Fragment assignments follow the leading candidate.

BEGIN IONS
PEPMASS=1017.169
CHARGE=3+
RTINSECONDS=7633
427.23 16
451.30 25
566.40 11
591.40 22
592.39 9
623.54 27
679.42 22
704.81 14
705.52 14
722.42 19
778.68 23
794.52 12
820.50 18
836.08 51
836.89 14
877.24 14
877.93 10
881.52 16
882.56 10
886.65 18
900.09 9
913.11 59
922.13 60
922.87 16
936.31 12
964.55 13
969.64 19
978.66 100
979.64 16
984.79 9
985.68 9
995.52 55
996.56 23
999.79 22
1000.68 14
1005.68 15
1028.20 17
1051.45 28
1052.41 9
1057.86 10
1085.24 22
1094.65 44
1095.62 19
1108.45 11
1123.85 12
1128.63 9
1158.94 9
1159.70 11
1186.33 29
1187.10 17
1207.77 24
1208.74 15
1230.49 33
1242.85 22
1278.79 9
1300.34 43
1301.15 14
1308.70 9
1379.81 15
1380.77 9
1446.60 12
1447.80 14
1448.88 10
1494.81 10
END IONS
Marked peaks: 978.66 -> b14++ | 922.13 -> b13++ | 913.11 -> b13-H2O++ | 995.52 -> y6 | 836.08 -> b11++ | 1094.65 -> y7 | 1300.34 -> b20++ | 1186.33 -> b18++ | 1051.45 -> b6 | 623.54 -> b8++ | 451.30 -> y1 | 1207.77 -> y8 | 996.56 -> y6 isotope | 778.68 -> b10++ | 679.42 -> y3 | 1085.24 -> b16++ | 1242.85 -> b19++ or y19++ | 1095.62 -> y7 isotope | 969.64 -> b14-H2O++ | 886.65 -> b12++ | 1028.20 -> b15++ | 881.52 -> y5 | 1379.81 -> y10 | 1208.74 -> y8 isotope | 704.81 -> b9++ | 794.52 -> y4 | 566.40 -> y2 | 1108.45 -> b7 | 1494.81 -> y11 | 1057.86 -> y16++ | 882.56 -> y5 isotope | 1278.79 -> y9 | 1128.63 -> b17++ | 1052.41 -> b6 isotope | 1380.77 -> y10 isotope | 1308.70 -> y20++
Peptide candidates:
  [TMTpro]-EMEQNN[Deamidated]GHYFDTAIVNSDLDK[TMTpro] - highly likely
Mods: a TMTpro tag on the N-terminus, deamidation on N6 and a TMTpro tag on K21; Species: Homo sapiens; Order not fixed by the main ion series: M2-N5

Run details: Organism: Homo sapiens. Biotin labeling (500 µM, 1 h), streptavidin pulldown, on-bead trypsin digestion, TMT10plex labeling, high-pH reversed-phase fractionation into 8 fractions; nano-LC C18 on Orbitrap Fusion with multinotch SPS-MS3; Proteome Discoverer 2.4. Experimental condition: strain: HEK293A; material: cells; extract: streptavidin pulldown of biotinylated proteins; multiplexed conditions: Galphaq(Q209L)-TurboID, Galphaq(wild type)-TurboID, TurboID-CaaX control. Digested with trypsin. For these measurements the instrument was Orbitrap Fusion and fragmentation was done by CID. Fragments were measured at unit resolution, so match them within 0.5 m/z.